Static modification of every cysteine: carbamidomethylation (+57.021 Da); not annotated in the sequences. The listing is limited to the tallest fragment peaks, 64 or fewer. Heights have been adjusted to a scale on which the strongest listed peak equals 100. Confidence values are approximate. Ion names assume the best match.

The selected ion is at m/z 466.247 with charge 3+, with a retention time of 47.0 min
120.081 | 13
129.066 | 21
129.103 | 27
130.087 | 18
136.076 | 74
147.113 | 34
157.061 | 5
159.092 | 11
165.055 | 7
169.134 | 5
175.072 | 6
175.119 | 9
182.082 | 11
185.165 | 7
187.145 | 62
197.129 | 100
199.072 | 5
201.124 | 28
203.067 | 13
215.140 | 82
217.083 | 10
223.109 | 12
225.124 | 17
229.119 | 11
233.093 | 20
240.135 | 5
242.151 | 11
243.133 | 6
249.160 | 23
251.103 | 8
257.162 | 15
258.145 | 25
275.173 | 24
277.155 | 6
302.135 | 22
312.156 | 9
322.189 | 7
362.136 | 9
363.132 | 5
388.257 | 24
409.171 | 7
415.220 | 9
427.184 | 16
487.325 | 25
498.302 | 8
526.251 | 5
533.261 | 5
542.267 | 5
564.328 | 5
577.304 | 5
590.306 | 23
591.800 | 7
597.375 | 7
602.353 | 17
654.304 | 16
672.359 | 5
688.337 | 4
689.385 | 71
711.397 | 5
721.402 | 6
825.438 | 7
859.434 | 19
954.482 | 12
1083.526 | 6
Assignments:
| m/z | ion |
|---|---|
| 120.08 | imm. F |
| 175.12 | y1 |
| 187.15 | a2 |
| 197.13 | b2-H2O |
| 215.14 | b2 |
| 322.19 | y2 |
| 533.26 | y8-H2O++ |
| 542.27 | y8++ |
| 564.33 | y4 |
| 591.80 | y9++ |
| 711.40 | y5 |
| 825.44 | y6 |
| 954.48 | y7 |
| 1083.53 | y8 |
Suggested sequence: TIVEENFNKFR [99%]
PTMs: none
Elemental formula: C63H97N17O19
Theoretical neutral mass: 1395.7147 Da
Bonds covered: 8 of 10
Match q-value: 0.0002
From protein: PLP-dependent enzyme possibly involved in cell wall biogenesis (Ferpe_0240, H9UA46)
Taxon: Fervidobacterium pennivorans
Observed mass: 1395.719 Da

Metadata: The sample was obtained from Fervidobacterium pennivorans DSM 9078. Proteins were proteolysed with trypsin. Acquisition instrument: Orbitrap Exploris 480.